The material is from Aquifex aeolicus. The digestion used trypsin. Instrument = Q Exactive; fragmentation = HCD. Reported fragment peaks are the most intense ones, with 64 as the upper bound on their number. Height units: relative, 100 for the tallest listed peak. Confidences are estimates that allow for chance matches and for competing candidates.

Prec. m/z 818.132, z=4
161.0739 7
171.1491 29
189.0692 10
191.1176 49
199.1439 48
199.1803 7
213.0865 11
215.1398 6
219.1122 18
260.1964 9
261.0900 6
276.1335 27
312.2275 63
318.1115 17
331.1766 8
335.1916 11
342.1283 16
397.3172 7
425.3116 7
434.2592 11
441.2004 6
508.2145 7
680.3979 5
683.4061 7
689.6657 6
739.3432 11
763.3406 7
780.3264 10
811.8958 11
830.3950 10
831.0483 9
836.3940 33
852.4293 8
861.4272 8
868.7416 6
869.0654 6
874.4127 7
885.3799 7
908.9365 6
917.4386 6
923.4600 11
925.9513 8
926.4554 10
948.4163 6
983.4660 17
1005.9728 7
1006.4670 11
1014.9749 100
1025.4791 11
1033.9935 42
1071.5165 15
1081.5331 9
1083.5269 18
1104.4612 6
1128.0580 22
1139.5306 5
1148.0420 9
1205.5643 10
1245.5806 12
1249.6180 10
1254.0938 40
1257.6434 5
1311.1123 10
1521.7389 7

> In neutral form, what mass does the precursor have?
3268.499 Da = 4 × (m/z − 1.00728).

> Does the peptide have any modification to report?
No.

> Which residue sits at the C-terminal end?
It is lysine (K).

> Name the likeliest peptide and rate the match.
AFGMELNPDEVTDEVNNHNGDKYFVVTSK
Conf.: firm

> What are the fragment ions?
internal GM-CO (161.07) | internal GM (189.07) | a2 (191.12) | internal PD (213.09) | b2 (219.11) | internal ME (261.09) | b3 (276.13) | internal GME (318.11) | y3 (335.19) | internal PDE (342.13) | y4 (434.26) | y6 (680.40) | y18+++ (689.67) | b7 (763.34) | y14++ (811.90) | y22+++ (836.39) | y15-H2O++ (852.43) | y15++ (861.43) | y23+++ (874.41) | y16-NH3++ (917.44) | y16++ (925.95) | y16++ isotope (926.46) | y17++ (983.47) | y18-NH3++ (1025.48) | y18++ (1033.99) | y19++ (1083.53) | b10 (1104.46) | y20-NH3++ (1139.53) | y20++ (1148.04) | y21++ (1205.56) | y22-NH3++ (1245.58) | y22++ (1254.09) | y11 (1257.64) | y23++ (1311.11)
Another precursor seems to contribute: VVLIPDSAHGTNPASAAIC[+57.0215]GFDIK, charge 3, m/z 818.42; its peaks: b2 (199.14) | y2 (260.20) | b3 (312.23) | b4 (425.31) | y6 (739.34) | y8 (923.46) | y10 (1081.53) | y12 (1249.62) | y15 (1521.74)